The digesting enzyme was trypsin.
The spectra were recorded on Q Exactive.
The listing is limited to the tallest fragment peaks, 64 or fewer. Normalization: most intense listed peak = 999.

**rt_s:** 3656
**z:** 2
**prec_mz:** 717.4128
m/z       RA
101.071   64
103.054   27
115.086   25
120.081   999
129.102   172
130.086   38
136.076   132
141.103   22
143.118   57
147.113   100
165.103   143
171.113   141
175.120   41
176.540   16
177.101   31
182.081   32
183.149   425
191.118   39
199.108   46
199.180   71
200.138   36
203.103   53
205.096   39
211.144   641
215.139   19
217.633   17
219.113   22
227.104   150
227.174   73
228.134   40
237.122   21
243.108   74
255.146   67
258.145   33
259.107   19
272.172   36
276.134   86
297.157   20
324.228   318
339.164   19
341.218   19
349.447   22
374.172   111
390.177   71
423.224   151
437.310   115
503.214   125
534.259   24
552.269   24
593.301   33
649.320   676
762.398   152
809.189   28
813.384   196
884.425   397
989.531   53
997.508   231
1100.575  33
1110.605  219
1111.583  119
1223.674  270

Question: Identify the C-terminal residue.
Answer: It is arginine (R).

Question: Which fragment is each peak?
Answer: 136.08 Y immonium, 175.12 y1, 183.15 a2, 199.18 int. LI-CO, 211.14 b2, 227.17 int. LI, 255.15 y2-NH3, 272.17 y2, 324.23 b3, 437.31 b4, 593.30 y5, 813.38 y7, 884.43 y8, 997.51 y9, 1110.61 y10, 1223.67 y11

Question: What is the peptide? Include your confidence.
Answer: PLILLAGYSAYPR
Estimated confidence: 99%
Could also be: none close

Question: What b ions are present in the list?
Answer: b2, b3 and b4.

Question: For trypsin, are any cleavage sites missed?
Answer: No missed cleavages.

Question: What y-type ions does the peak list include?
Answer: y1, y2, y5, y7, y8, y9, y10 and y11.

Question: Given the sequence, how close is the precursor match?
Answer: From the calculated m/z, 717.4112, an error of +2.2 ppm follows.